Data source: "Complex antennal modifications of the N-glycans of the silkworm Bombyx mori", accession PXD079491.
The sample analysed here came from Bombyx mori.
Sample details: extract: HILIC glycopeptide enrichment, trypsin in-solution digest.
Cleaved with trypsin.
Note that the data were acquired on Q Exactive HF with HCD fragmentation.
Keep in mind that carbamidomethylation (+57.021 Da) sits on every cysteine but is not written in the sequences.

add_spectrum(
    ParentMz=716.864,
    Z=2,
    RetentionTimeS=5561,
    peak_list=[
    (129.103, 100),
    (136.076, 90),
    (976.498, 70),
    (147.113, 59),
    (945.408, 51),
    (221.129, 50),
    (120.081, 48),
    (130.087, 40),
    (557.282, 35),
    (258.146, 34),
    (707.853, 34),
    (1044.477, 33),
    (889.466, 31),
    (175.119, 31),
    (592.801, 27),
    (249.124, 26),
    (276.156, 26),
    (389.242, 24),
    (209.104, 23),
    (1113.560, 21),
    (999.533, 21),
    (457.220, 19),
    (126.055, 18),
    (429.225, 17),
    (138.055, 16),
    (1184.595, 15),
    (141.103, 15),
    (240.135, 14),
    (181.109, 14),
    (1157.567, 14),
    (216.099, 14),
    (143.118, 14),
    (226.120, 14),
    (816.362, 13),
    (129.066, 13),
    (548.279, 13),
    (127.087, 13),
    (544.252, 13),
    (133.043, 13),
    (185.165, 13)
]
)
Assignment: TFAHSSANEVLEK 99%
Molecular formula: C62H97N17O22
Theoretical neutral mass: 1431.6994 Da
Explained intensity: 74%
Cleavages seen: 9 of 12
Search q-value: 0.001
Taxon: Bombyx mori
Neutral mass: 1431.713 Da
Order not shown by the fragments: T1-F2, S6-N8
Assigned peaks: Imm-F at 120.081 | y(1)-H2O+ at 129.103 | y(1)-NH3+ at 130.087 | y(1)+ at 147.113 | int. AH-CO at 181.109 | int. AH at 209.104 | a(2)+ at 221.129 | b(2)+ at 249.124 | y(2)-H2O+ at 258.146 | y(2)+ at 276.156 | y(3)+ at 389.242 | a(4)+ at 429.225 | b(4)+ at 457.220 | b(5)+ at 544.252 | y(10)-H2O++ at 548.279 | y(10)++ at 557.282 | y(11)++ at 592.801 | precursor-H2O++ at 707.853 | b(8)+ at 816.362 | y(8)+ at 889.466 | b(9)+ at 945.408 | y(9)+ at 976.498 | b(10)+ at 1044.477 | y(10)+ at 1113.560 | b(11)+ at 1157.567 | y(11)+ at 1184.595